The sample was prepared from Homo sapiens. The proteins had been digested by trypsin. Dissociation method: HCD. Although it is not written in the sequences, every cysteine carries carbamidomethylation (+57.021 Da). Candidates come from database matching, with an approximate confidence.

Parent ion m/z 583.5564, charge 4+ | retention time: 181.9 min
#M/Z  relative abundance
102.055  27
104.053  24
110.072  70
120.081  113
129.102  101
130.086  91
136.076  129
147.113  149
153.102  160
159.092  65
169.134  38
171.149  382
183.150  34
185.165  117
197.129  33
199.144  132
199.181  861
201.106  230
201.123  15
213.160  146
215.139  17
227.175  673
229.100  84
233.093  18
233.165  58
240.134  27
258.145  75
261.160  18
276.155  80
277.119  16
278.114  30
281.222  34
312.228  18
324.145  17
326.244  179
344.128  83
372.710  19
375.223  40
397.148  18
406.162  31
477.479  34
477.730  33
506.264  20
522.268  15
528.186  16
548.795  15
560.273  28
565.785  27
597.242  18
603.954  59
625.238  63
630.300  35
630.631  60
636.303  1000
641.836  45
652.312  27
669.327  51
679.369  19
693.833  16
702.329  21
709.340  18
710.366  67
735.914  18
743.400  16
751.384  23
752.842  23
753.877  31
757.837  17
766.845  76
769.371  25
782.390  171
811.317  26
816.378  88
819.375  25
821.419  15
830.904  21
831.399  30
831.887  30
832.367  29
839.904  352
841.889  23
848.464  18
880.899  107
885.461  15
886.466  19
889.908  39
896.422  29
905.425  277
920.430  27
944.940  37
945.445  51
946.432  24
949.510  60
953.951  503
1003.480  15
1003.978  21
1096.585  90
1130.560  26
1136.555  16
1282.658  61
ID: LLVVPMDGSHWFTMRSVVEK (firm)
Mods: none; Precursor error: +2.1 ppm; Matched intensity: 81%; Bond coverage: 15 of 19; From protein: UDP-glucuronosyltransferase 1A9 (UGT1A9, O60656); Observed mass: 2330.196 Da
Ion assignments: 636.303 y16 3+, 199.181 a2, 227.175 b2, 953.951 y16 2+, 171.149 internal-VV-CO, 839.904 y14 2+, 905.425 y15 2+, 201.106 internal-PM-CO, 326.244 b3, 782.390 y13 2+, 147.113 y1, 213.160 internal-LV, 199.144 internal-VV, 185.165 internal-LV-CO, 120.081 immonium F, 129.102 y1-H2O, 130.086 y1-NH3, 1096.585 y9, 229.100 internal-PM, 344.128 internal-PMD, 276.155 y2, 258.145 y2-H2O, 110.072 immonium H, 710.366 y11 2+, 159.092 immonium W, 625.238 internal-PMDGSH, 1282.658 y10, 949.510 y8, 603.954 y15 3+, 945.445 y16-NH3 2+, 669.327 y17 3+, 641.836 y10 2+, 375.223 y3, 169.134 internal-VP-CO, 944.940 y16-H2O 2+, 197.129 internal-VP, 753.877 y12 2+, 831.399 y14-NH3 2+, 896.422 y15-H2O 2+, 560.273 y14 3+, 102.055 immonium E, 104.053 immonium M, 830.904 y14-H2O 2+, 1003.978 y17 2+ M+1, 233.093 internal-TM, 397.148 internal-DGSH, 848.464 y7, 312.228 internal-LVV, 324.145 internal-HW, 548.795 y9 2+, 1003.480 y17 2+